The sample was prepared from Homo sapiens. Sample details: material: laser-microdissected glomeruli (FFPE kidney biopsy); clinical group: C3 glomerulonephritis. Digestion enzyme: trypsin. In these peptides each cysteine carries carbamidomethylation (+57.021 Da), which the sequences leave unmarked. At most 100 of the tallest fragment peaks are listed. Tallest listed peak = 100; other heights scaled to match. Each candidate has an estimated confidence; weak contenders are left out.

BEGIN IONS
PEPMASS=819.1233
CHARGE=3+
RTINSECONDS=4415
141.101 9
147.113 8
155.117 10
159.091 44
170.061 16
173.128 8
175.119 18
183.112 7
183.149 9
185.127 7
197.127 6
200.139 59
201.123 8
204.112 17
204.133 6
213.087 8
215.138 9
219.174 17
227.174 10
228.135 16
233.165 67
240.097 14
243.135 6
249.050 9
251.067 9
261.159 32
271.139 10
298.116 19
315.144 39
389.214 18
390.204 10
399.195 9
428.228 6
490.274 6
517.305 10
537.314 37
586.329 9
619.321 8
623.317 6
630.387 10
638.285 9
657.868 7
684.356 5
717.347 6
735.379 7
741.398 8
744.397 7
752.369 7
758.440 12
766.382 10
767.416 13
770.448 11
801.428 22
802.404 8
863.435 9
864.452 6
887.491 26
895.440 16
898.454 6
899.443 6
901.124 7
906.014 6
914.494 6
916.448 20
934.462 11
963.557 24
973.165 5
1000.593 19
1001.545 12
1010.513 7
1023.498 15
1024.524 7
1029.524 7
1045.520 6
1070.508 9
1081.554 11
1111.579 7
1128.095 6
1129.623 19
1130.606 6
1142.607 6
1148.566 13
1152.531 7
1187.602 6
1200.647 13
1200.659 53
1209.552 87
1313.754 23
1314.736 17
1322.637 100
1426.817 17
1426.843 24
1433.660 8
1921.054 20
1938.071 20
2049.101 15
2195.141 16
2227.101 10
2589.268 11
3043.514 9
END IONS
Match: FLEQQNK[Formyl]ILLAELEQLKGQGK [90%]
Modifications: formylation on K7
Chemical formula: C110H183N29O34
Monoisotopic mass: 2454.3482 Da
Explained intensity: 30%
Cleavages seen: 16 of 20
Source protein: Vimentin (VIM, P08670)
Organism: Homo sapiens
Residues whose order the peaks leave open: F1-L2, Q5-K7, G18-Q19
Interpreted peaks:
y1	147.113
y2	204.133
a2	233.165
b2	261.159
y4	389.214
b3	390.204
internal QNK[Formyl]	399.195
y5	517.305
y6	630.387
y7	758.440
y14(2+)	770.448
y8	887.491
b7-18	898.454
b7-17	899.443
b7	916.448
y9	1000.593
b8	1029.524
y10	1129.623
b9	1142.607
y11	1200.659
y12	1313.754
y13	1426.817
b16-18	1921.054
y17	1938.071
b17-18	2049.101